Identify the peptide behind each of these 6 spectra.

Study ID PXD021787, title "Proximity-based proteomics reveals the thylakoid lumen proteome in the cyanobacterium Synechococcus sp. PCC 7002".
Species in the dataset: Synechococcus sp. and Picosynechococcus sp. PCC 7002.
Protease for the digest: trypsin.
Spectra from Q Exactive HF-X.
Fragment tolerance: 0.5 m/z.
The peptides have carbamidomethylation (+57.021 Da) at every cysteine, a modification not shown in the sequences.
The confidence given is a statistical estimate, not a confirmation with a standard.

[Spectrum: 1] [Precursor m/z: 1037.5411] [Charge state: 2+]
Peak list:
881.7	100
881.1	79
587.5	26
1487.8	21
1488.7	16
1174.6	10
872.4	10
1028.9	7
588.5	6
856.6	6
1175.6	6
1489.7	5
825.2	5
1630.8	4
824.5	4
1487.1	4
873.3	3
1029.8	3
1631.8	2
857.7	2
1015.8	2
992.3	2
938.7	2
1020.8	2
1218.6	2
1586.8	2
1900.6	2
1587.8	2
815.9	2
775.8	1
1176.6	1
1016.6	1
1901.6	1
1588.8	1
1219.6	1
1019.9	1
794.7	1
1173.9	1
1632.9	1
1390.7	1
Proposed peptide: VVDIPSYQCRPGDVITVR
Estimated probability: 90%
PTMs: only the fixed ones
Fragment assignments:
- 881.1: y15++
- 587.5: y5
- 1487.8: b13
- 1488.7: b13 13C
- 872.4: y15-H2O++ or y15-NH3++
- 588.5: y5 13C
- 856.6: y8
- 1630.8: y14-NH3
- 824.5: y14++
- 1631.8: y14-NH3 13C
- 857.7: y8 13C
- 938.7: y16++
- 1218.6: b10
- 1586.8: b14
- 1587.8: b14 13C
- 1219.6: b10 13C

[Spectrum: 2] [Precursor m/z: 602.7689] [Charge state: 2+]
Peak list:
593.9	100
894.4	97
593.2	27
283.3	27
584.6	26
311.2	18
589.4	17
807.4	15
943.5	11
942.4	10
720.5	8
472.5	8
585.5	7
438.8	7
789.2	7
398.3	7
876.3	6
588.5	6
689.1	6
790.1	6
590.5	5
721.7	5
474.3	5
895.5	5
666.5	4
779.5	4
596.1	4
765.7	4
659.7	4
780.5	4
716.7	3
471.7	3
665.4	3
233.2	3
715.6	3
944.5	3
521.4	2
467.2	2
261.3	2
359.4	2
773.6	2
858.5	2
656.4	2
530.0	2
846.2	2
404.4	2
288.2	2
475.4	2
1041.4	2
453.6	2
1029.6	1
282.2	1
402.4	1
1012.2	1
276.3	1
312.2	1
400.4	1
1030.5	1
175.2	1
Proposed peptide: YFSSMDDALR
Estimated probability: 99%
PTMs: none
Fragment assignments:
- 593.9: prec-H2O++
- 894.4: y8
- 283.3: a2
- 311.2: b2
- 589.4: y5
- 807.4: y7
- 720.5: y6
- 398.3: b3
- 876.3: y8-H2O
- 590.5: y5 13C
- 474.3: y4
- 895.5: y8 13C
- 521.4: y9++
- 467.2: b4-H2O
- 359.4: y3
- 288.2: y2
- 475.4: y4 13C
- 175.2: y1

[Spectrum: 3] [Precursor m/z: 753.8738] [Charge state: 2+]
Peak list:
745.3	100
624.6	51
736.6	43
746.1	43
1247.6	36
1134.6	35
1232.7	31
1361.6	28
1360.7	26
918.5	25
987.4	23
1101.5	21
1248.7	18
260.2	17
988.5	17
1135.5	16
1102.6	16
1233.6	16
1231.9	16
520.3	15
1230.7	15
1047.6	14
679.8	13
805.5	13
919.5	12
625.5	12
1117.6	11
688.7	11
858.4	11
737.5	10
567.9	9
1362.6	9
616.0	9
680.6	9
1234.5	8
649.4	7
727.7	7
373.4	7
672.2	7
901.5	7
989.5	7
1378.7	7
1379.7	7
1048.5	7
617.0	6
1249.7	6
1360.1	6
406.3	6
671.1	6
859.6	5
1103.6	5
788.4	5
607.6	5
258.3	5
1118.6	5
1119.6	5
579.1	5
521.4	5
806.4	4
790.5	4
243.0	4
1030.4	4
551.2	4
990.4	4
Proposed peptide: MQLSELRENMQK
Estimated probability: 99%
PTMs: none
Fragment assignments:
- 745.3: prec-H2O++
- 624.6: y10++
- 1247.6: y10
- 1134.6: y9
- 1232.7: b10
- 1361.6: b11 13C
- 1360.7: b11
- 918.5: y7
- 987.4: b8
- 1101.5: b9
- 1248.7: y10 13C
- 260.2: b2
- 988.5: b8 13C
- 1135.5: y9 13C
- 1102.6: b9 13C
- 1233.6: b10 13C
- 520.3: y4
- 1230.7: y10-NH3
- 1047.6: y8
- 805.5: y6
- 919.5: y7 13C
- 1117.6: y9-NH3
- 688.7: y11++
- 858.4: b7
- 567.9: y9++
- 649.4: y5
- 373.4: b3
- 901.5: y7-NH3
- 1048.5: y8 13C
- 406.3: y3
- 788.4: y6-NH3
- 258.3: y2-NH3
- 1118.6: y9-NH3 13C
- 521.4: y4 13C
- 806.4: y6 13C
- 243.0: b2-NH3
- 1030.4: y8-NH3

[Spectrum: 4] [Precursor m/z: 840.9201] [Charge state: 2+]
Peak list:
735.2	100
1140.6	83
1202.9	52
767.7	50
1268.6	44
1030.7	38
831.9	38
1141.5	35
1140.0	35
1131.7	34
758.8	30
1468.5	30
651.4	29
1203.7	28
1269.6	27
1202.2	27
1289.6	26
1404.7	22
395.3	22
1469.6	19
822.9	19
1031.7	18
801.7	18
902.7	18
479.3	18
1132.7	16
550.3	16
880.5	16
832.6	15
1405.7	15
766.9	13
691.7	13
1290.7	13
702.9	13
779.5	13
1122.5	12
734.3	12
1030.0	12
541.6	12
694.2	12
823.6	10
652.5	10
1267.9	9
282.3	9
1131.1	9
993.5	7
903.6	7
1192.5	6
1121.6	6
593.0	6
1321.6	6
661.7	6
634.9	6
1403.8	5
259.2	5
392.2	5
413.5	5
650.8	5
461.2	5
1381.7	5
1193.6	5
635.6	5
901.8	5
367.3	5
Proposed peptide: IVSIKPYTGATASDEE
Estimated probability: 99%
PTMs: none
Fragment assignments:
- 735.2: y14++
- 1140.6: y11
- 1202.9: b12
- 767.7: b15++
- 1268.6: y12
- 1030.7: b10
- 831.9: prec-H2O++
- 1141.5: y11 13C
- 1131.7: b11
- 1468.5: y14
- 651.4: y6
- 1203.7: b12 13C
- 1269.6: y12 13C
- 1289.6: b13
- 1404.7: b14
- 395.3: b4-H2O
- 1469.6: y14 13C
- 1031.7: b10 13C
- 801.7: b7
- 902.7: b8
- 479.3: y4
- 1132.7: b11 13C
- 550.3: y5
- 880.5: y9
- 1405.7: b14 13C
- 691.7: y13++
- 1290.7: b13 13C
- 702.9: b14++
- 779.5: y8
- 1122.5: y11-H2O
- 541.6: b5
- 652.5: y6 13C
- 282.3: b3-H2O
- 903.6: b8 13C
- 634.9: y12++
- 259.2: y2-H2O
- 392.2: y3
- 413.5: b4
- 461.2: y4-H2O
- 1381.7: y13

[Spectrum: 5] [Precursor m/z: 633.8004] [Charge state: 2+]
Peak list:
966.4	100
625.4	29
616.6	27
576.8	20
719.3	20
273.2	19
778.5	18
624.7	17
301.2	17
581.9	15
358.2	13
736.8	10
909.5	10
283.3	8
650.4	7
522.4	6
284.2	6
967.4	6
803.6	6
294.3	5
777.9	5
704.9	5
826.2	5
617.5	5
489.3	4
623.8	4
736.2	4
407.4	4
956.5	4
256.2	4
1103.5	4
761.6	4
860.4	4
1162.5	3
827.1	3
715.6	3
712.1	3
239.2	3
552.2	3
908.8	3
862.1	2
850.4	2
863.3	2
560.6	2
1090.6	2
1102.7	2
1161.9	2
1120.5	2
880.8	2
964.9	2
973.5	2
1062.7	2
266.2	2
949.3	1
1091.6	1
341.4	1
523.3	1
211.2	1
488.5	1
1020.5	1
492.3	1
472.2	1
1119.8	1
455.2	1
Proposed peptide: NWGMQQDLFK
Estimated probability: 99%
PTMs: none
Fragment assignments:
- 966.4: y8
- 576.8: y9++
- 273.2: a2
- 778.5: y6
- 624.7: prec-H2O++
- 301.2: b2
- 358.2: b3
- 909.5: y7
- 283.3: b2-H2O
- 650.4: y5
- 522.4: y4
- 967.4: y8 13C
- 294.3: y2
- 489.3: b4
- 407.4: y3
- 956.5: b8-NH3
- 1103.5: b9-NH3
- 860.4: b7
- 1102.7: b9-H2O
- 973.5: b8
- 523.3: y4 13C
- 472.2: b4-NH3

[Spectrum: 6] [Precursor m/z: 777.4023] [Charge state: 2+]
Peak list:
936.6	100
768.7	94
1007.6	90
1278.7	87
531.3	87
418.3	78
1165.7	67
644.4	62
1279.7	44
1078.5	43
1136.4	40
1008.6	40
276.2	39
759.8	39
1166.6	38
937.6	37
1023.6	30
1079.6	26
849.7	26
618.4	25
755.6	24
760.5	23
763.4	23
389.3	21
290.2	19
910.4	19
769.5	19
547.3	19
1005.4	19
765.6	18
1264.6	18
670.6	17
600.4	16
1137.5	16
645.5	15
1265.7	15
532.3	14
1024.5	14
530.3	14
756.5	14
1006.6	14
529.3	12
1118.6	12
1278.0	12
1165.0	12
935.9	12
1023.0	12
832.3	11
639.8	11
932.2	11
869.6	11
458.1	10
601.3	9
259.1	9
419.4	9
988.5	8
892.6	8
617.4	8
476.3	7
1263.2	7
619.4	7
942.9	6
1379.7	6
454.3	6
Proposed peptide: FQLSAAYEILQDR
Estimated probability: 99%
PTMs: none
Fragment assignments:
- 936.6: y7
- 768.7: prec-H2O++
- 1007.6: y8
- 1278.7: y11
- 531.3: y4
- 418.3: y3
- 1165.7: y10
- 644.4: y5
- 1279.7: y11 13C
- 1078.5: y9
- 1008.6: y8 13C
- 276.2: b2
- 1166.6: y10 13C
- 937.6: y7 13C
- 1023.6: b9
- 1079.6: y9 13C
- 618.4: b6
- 763.4: b7-H2O
- 389.3: b3
- 290.2: y2
- 910.4: b8
- 547.3: b5
- 1264.6: b11
- 600.4: b6-H2O
- 645.5: y5 13C
- 1265.7: b11 13C
- 532.3: y4 13C
- 1024.5: b9 13C
- 530.3: b5-NH3
- 529.3: b5-H2O
- 1118.6: b10-H2O
- 259.1: b2-NH3
- 419.4: y3 13C
- 892.6: b8-H2O
- 476.3: b4
- 619.4: b6 13C
- 1379.7: b12